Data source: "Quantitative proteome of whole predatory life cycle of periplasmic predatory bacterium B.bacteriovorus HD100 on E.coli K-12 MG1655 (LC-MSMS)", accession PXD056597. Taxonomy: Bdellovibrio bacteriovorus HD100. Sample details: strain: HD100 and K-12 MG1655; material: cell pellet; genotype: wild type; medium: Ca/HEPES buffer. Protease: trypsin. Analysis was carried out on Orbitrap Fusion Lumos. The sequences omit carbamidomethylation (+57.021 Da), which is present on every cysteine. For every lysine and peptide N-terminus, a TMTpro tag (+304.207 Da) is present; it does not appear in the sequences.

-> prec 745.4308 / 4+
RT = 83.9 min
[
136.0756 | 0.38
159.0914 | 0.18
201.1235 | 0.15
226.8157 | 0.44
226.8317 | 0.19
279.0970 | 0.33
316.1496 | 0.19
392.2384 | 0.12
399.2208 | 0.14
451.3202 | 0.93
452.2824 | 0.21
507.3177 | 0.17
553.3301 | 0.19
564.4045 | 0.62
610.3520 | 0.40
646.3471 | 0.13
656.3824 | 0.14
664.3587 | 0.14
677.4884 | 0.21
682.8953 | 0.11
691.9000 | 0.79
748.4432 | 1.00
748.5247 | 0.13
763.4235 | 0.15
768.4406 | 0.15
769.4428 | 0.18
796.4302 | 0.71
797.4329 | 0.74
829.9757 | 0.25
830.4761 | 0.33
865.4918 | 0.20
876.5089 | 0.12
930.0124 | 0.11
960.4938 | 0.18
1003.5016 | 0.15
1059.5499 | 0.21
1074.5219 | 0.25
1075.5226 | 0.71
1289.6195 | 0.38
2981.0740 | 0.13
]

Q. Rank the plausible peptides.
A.
#1 KFEPNSALYAEDSGLALLK (very strong, 99%)

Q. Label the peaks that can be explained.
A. [(136.0756, "imm(Y)"), (451.3202, "y1"), (507.3177, "b3^2"), (564.4045, "y2"), (656.3824, "b6^2"), (677.4884, "y3"), (682.8953, "b7-H2O^2"), (691.9000, "b7^2"), (748.4432, "b8^2"), (748.5247, "y4"), (829.9757, "b9^2"), (830.4761, "b9^2 isotope"), (865.4918, "b10^2"), (930.0124, "b11^2"), (1059.5499, "b14^2")]